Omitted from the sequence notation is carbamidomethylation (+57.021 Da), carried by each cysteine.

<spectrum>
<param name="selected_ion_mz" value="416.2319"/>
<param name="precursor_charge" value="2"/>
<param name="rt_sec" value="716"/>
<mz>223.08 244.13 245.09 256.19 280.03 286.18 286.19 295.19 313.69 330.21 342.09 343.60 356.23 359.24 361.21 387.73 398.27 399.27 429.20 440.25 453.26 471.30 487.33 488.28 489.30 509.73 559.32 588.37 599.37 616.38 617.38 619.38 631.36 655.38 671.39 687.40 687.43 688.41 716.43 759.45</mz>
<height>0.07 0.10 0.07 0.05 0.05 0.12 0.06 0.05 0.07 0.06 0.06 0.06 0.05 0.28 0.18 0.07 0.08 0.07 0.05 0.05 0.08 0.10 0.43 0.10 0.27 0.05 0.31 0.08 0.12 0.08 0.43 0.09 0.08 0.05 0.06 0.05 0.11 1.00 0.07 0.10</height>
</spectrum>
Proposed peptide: DGAVKVDK
Estimated probability: 99%
Could also be: none found
Molecular formula: C35H62N10O13 | Monoisotopic mass: 830.4498 Da | Protein match: Membrane-bound aldehyde dehydrogenase, large subunit (CCNA_02352, A0A0H3CA84) | Species: Caulobacter vibrioides | Measured neutral mass: 830.449 Da | Residues whose order the peaks leave open: V6-K8
Peaks accounted for:
y2-H2O	244.13
y6(2+)	330.21
y3	361.21
y4	489.30
y5	588.37
y7	716.43

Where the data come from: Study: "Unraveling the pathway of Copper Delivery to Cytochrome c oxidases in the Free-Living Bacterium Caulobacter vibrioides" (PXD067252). This sample is of Caulobacter vibrioides NA1000 origin. The sample: strain: NA1000; material: whole cells. Proteins were subjected to digestion with trypsin. Analysis was carried out on timsTOF Pro.